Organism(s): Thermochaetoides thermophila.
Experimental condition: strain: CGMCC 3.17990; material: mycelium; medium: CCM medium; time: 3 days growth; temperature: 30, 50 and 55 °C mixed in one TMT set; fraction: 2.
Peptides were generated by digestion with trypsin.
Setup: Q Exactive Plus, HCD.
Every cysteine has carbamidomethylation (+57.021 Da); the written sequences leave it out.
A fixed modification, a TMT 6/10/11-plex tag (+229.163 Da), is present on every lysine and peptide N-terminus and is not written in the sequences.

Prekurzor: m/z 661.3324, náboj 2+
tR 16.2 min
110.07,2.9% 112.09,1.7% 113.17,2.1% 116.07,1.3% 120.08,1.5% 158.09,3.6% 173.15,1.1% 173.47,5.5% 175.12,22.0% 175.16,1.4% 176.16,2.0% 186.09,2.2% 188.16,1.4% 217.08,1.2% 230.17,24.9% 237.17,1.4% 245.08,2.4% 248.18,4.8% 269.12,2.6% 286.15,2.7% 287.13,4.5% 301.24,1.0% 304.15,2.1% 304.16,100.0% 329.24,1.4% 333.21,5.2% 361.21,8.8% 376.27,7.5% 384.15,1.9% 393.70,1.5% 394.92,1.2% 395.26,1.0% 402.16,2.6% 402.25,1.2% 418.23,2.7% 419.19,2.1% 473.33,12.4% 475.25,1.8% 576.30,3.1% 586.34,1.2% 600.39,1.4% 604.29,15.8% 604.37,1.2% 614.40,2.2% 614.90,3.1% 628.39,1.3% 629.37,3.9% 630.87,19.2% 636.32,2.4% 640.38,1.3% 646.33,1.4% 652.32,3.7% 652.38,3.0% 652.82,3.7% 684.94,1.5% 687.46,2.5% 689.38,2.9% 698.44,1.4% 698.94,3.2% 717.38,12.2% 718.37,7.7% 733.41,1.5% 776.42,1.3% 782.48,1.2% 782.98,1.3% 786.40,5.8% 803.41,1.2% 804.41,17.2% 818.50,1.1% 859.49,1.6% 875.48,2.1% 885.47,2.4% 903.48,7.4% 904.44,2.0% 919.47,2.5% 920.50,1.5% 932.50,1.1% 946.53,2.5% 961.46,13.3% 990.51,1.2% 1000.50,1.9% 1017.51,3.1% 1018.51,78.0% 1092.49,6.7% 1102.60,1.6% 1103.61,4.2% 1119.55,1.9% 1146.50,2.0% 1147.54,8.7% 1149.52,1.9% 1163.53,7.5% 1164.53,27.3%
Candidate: MGGELSVDER (secure, 99%)
Mods: only the fixed ones
Monoisotopic mass: 1320.6547 Da
From protein: 14-3-3 domain-containing protein (CTHT_0054160, G0SBN0)
Position in protein: 34-43
Residues whose order the peaks leave open: none
Peak assignments: 304.16: y2; 1018.51: b8; 230.17: intact tag; 175.12: y1; 804.41: b6; 604.29: b4; 961.46: y9; 717.38: b5; 361.21: b1; 1147.54: b9; 718.37: y6; 903.48: b7; 786.40: b6-H2O; 333.21: a1; 287.13: y2-NH3; 652.82: parent-NH3²⁺; 158.09: y1-NH3; 576.30: a4; 689.38: a5; 418.23: b2; 286.15: y2-H2O; 402.16: y3-NH3; 885.47: b7-H2O; 245.08: internal DE; 419.19: y3; 875.48: a7; 904.44: y8; 1000.50: b8-H2O; 1119.55: a9; 475.25: b3; 112.09: imm(R-NH3); 776.42: a6; 990.51: a8; 217.08: internal DE-CO